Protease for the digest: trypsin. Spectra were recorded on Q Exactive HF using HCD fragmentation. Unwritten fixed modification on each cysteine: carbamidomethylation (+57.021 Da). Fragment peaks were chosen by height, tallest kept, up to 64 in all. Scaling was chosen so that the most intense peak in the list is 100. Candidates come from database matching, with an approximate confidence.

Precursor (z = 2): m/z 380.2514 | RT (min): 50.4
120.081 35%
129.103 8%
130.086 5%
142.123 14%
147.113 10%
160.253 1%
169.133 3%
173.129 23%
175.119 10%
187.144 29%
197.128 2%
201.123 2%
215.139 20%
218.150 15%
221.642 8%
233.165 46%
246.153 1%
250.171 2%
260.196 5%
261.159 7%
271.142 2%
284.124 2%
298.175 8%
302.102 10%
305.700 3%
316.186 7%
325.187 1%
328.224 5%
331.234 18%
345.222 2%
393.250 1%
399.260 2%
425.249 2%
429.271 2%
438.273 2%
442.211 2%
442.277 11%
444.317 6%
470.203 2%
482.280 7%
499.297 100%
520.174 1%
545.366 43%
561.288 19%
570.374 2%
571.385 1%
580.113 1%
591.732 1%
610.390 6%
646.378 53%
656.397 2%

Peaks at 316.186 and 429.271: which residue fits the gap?
A gap of 113.085 fits leucine or isoleucine (L/I), residue mass 113.084.

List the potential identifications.
ITTILAK, probability 99%

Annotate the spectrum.
y1-H2O 129.10
y1-NH3 130.09
y1 147.11
a2 187.14
b2-H2O 197.13
y2-NH3 201.12
b2 215.14
y2 218.15
b3-H2O 298.18
b3 316.19
internal TIL 328.22
y3 331.23
internal TILA 399.26
b4 429.27
y4 444.32
y5 545.37

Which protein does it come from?
D-3-phosphoglycerate dehydrogenase (BSQ49_11115, A0A3Q8CDC4, Liquorilactobacillus hordei), residues 331 to 337; it is shared, with other genes numbering 1.